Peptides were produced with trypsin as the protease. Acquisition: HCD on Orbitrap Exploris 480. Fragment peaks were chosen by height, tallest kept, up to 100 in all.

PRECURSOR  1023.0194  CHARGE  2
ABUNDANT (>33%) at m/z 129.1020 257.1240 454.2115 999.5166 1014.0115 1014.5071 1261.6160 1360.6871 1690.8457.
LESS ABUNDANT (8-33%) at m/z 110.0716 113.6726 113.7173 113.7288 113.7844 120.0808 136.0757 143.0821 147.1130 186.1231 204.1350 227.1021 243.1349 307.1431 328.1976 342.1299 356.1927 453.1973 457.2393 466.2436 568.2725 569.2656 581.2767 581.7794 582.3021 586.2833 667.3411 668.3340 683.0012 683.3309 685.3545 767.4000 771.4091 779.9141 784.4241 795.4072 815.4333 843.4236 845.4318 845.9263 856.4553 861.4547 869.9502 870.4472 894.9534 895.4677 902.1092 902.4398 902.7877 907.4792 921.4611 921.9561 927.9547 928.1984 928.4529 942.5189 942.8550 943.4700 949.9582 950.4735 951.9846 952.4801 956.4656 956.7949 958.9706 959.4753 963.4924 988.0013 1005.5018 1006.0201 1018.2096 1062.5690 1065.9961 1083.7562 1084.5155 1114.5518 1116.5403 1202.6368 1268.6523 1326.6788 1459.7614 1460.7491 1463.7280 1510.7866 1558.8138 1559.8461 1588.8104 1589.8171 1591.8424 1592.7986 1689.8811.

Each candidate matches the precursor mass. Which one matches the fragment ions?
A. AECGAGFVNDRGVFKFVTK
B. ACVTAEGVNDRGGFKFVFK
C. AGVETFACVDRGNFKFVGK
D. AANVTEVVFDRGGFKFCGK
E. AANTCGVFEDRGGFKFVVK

Option D. The counts of b and y ions that match are 2 for A, 2 for B, 6 for C, 28 for D and 6 for E.

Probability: 0.99
Peak labels: 1014.5071 precursor-NH3++; 257.1240 b3+; 1014.0115 precursor-H2O++; 454.2115 y4+; 1360.6871 y12+; 129.1020 y1-H2O+; 1261.6160 y11+; 999.5166 y9+; 952.4801 y17++ 13C; 356.1927 b4+; 328.1976 a4+; 307.1431 y3+; 685.3545 b7+; 586.2833 b6+; 870.4472 b16++ 13C; 1459.7614 y13+; 568.2725 b6-H2O+; 1589.8171 y14+ 13C; 921.9561 b17++ 13C; 845.9263 y15++ 13C; 869.9502 b16++; 120.0808 imm. F; 582.3021 y5+; 1588.8104 y14+; 845.4318 y15++; 1591.8424 b15+; 951.9846 y17++; 186.1231 y2-H2O+; 668.3340 b7-NH3+; 894.9534 y16++; 784.4241 b8+; 921.4611 b17++; 457.2393 b5+; 1114.5518 y10+; 1463.7280 b14+; 569.2656 b6-NH3+; 843.4236 y8+; 143.0821 b2+; 767.4000 b8-NH3+; 667.3411 b7-H2O+; 943.4700 y17-NH3++; 147.1130 y1+; 949.9582 b18++; 204.1350 y2+; 1202.6368 b11+